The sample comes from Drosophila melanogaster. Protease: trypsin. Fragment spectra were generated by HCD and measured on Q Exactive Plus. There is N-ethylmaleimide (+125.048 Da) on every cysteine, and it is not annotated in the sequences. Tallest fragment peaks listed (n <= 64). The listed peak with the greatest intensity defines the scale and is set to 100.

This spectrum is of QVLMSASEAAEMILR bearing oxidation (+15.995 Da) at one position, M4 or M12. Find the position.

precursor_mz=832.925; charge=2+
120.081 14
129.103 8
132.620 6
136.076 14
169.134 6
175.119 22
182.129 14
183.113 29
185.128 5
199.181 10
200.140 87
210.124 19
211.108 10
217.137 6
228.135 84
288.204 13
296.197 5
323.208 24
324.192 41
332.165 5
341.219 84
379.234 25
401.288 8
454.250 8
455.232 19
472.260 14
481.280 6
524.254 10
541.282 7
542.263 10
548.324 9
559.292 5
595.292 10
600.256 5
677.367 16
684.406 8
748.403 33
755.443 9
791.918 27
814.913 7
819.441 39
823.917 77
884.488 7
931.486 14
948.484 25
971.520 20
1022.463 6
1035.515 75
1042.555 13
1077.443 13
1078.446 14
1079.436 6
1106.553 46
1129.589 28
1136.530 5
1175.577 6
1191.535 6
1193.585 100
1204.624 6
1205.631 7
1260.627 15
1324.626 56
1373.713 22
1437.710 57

It is M12, and not M4, that fits y9 at 1035.515, y10 at 1106.553 and y11 at 1193.585. Localized to M12: QVLMSASEAAEM[+15.9949]ILR.

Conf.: secure, 99%
Fragment ions: y1 = 175.119 | a2 = 200.140 | b2-H2O = 210.124 | b2-NH3 = 211.108 | b2 = 228.135 | y2 = 288.204 | b3-H2O = 323.208 | b3-NH3 = 324.192 | internal LMS = 332.165 | b3 = 341.219 | y3 = 401.288 | b4-H2O = 454.250 | b4-NH3 = 455.232 | b4 = 472.260 | b5-H2O = 541.282 | b5-NH3 = 542.263 | y4 = 548.324 | b5 = 559.292 | y5 = 677.367 | y6-CH4SO = 684.406 | y6 = 748.403 | y7-CH4SO = 755.443 | y7 = 819.441 | precursor-H2O++ = 823.917 | y8-CH4SO = 884.488 | y8 = 948.484 | y9-CH4SO = 971.520 | y9 = 1035.515 | y10-CH4SO = 1042.555 | y10 = 1106.553 | y11-CH4SO = 1129.589 | y11-H2O = 1175.577 | y11 = 1193.585 | y12-CH4SO = 1260.627 | y12 = 1324.626 | y13-CH4SO = 1373.713 | y13 = 1437.710